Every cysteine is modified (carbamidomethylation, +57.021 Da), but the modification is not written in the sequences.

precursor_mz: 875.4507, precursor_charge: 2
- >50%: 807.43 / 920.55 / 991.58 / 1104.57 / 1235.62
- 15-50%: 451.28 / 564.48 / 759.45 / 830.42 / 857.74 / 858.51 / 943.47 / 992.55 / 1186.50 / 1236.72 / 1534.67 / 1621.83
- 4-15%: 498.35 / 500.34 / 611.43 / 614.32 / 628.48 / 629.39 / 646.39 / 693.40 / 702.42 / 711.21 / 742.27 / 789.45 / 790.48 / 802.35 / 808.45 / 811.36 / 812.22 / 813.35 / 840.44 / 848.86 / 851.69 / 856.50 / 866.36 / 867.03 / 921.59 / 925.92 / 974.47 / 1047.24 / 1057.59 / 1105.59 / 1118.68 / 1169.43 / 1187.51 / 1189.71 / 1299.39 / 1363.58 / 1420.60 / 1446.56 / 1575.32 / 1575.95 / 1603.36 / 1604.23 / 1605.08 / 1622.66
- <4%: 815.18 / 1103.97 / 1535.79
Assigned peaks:
y3 451.28
y4 564.48
y5 693.40
y6 807.43
y7 920.55
y8 991.58
y9 1104.57
y10 1235.62
y11 1363.58
y12 1420.60
y13 1534.67
y14 1621.83
y14++ 811.36
b6 646.39
b7 759.45
b8 830.42
b9 943.47
b10 1057.59
b11 1186.50
b14 1575.95
y6-H2O 789.45
y6-NH3 790.48
y8-NH3 974.47
b5-NH3 498.35
b6-H2O 628.48
b6-NH3 629.39
b7-NH3 742.27
b8-NH3 813.35
a8 or y14-H2O++ 802.35
y6 isotope 808.45
y7 isotope 921.59
y8 isotope 992.55
y9 isotope 1105.59
b11 isotope 1187.51
y10 isotope 1236.72
y13 isotope 1535.79
y14 isotope 1622.66
Sequence: KSNGQMLAINEIFER
Reliability: 0.99
Mods: none
Chemical formula: C75H124N22O24S
Calculated monoisotopic mass: 1748.8880 Da
Share of listed intensity explained: 77%
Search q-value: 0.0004
Precursor neutral mass: 1748.887 Da
Order taken from the database: F13-E14

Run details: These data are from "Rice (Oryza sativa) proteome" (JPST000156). This sample is of Oryza sativa origin. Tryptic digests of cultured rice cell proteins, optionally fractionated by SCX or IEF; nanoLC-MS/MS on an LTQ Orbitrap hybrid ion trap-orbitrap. Sample conditions: material: undifferentiated cultured cells; extract: tryptic digest. Proteins were cut into peptides with trypsin. Analysis was carried out on LTQ Orbitrap. Fragments were measured at unit resolution, so match them within 0.5 m/z.